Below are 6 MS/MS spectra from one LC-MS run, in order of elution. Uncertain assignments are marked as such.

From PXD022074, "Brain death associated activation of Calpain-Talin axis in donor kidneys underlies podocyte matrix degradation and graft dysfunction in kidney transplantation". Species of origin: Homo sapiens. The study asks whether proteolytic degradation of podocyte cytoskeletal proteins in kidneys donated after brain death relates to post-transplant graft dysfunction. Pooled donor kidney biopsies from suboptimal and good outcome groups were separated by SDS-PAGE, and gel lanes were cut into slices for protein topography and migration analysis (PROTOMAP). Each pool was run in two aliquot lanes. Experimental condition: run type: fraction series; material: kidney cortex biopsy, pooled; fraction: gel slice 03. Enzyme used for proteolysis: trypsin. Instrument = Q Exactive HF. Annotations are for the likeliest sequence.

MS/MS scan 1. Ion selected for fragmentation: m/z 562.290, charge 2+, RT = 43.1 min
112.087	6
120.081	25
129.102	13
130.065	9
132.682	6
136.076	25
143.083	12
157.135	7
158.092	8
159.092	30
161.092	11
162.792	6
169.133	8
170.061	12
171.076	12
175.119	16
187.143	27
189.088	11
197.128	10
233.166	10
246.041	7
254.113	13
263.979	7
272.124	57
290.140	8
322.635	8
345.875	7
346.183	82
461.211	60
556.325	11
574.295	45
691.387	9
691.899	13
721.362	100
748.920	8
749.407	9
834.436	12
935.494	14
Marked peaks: 175.12 = y1, 346.18 = y3, 461.21 = y4, 574.30 = y5, 721.36 = y6, 834.44 = y7, 935.49 = y8, 189.09 = b2, 158.09 = y1-NH3, 171.08 = b2-H2O, 272.12 = b3-H2O, 161.09 = a2, 112.09 = imm. R-NH3, 120.08 = imm. F
Proposed sequence: TSTIFLN[+0.9840]GNR, probability 99%
From protein: Tenascin-X (TNXB, P22105)
Species: Homo sapiens

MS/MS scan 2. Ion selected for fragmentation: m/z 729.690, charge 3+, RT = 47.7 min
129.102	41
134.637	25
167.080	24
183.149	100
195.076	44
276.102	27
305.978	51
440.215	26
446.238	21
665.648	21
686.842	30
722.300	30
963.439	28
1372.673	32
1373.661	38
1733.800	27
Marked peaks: 722.30 = y5, 963.44 = y7, 1372.67 = y11, 686.84 = y11²⁺, 276.10 = b2, 129.10 = y1-H2O, 440.22 = PIGGD internal
Proposed sequence: QM[+15.9949]PIGGDVPALQLQYDHC[+57.0215]K via the M+1 peak, probability 60%

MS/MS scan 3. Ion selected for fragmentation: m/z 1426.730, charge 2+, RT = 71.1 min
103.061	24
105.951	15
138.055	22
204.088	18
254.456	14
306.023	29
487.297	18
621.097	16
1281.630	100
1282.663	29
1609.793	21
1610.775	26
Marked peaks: 487.30 = y4, 1281.63 = y10, 1609.79 = y13
Proposed sequence: GNGLTLSTQAEGLSLQPYEEYLNVVR via the M+1 peak, probability 40% or GN[+0.9840]GLTLSTQAEGLSLQPYEEYLNVVR, probability 20%

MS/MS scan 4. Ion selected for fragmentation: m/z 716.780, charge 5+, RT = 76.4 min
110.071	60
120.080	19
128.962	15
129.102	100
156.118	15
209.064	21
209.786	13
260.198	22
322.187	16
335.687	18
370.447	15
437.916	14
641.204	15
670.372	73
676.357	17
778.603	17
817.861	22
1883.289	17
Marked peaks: 260.20 = y2, 670.37 = y6, 335.69 = y6²⁺, 322.19 = b3, 817.86 = b14²⁺, 129.10 = y1-H2O, 110.07 = imm. H
Proposed sequence: ALHYGREC[+57.0215]ANGYLELLDHVLLTLQKPSPELK via the M+2 peak, probability 25% or ALHYGREC[+57.0215]AN[+0.9840]GYLELLDHVLLTLQKPSPELK via the M+1 peak, probability 20% or ALHYGREC[+57.0215]ANGYLELLDHVLLTLQ[+0.9840]KPSPELK via the M+1 peak, probability 10%

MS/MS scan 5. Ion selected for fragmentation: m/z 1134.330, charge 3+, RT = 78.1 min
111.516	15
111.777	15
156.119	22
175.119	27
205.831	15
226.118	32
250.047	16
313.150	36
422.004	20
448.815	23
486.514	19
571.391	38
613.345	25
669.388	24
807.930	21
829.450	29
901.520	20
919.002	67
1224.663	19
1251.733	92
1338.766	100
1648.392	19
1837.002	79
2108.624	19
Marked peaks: 175.12 = y1, 571.39 = y5, 1251.73 = y12, 1338.77 = y13, 1837.00 = y18, 919.00 = y18²⁺, 829.45 = b7, 669.39 = b12²⁺, 226.12 = PQ internal, 313.15 = PQS internal
Proposed sequence: LLM[+15.9949]DINLKAPVIIIPQSSVSPNAVIADLGLIR via the M+1 peak, probability 55%

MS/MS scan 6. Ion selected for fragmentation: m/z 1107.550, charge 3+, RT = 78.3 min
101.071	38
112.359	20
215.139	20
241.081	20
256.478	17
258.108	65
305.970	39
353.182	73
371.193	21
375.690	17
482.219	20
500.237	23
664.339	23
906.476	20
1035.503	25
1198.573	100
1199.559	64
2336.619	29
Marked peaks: 664.34 = y5, 906.48 = y7, 1035.50 = y8, 1198.57 = y9, 371.19 = b3, 500.24 = b4, 353.18 = b3-H2O, 482.22 = b4-H2O, 215.14 = a2, 258.11 = QE internal, 101.07 = imm. Q
Proposed sequence: ELQEIDSGISTHLQELTNIYEELNVFER via the M+1 peak, probability 50% or ELQEIDSGISTHLQELTN[+0.9840]IYEELNVFER, probability 5%